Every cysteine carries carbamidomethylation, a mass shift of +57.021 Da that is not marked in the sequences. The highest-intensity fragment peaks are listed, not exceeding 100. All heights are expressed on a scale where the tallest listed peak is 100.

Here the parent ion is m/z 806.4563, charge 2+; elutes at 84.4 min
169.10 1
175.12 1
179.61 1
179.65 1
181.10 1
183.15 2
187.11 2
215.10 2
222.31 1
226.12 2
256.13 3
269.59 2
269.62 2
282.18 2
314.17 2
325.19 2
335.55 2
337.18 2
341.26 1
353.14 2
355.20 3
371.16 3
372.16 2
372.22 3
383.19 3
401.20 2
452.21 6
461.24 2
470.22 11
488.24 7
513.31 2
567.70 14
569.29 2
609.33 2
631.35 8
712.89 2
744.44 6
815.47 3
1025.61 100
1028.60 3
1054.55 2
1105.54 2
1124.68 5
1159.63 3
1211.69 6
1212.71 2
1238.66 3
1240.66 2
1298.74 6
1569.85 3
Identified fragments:
175.12: y1
187.11: a2
215.10: b2
282.18: internal PLA
314.17: b3
383.19: b4-H2O
401.20: b4
461.24: y4
470.22: b5-H2O
488.24: b5
513.31: y10^2
569.29: b6-H2O
631.35: y6
744.44: y7
815.47: y8
1025.61: y10
1124.68: y11
1298.74: y13
Assignment: VDVSSVPLAIGLTGQR
Confidence: 99%
PTMs: none | Formula: C70H122N20O23 | Monoisotopic mass: 1610.8992 Da | Precursor error: -0.7 ppm | Backbone bonds with an ion: 10 of 15 | From protein: RNA-binding protein 39 (RBM39, Q14498) | Protein's organism: Homo sapiens | Precursor neutral mass: 1610.898 Da

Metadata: The sample was prepared from Homo sapiens. Sample details: strain: NB4; material: cells; medium: RPMI-1640; method: label-free nanoLC-MS/MS, Q Exactive, Top10 HCD. Fragmentation method: HCD.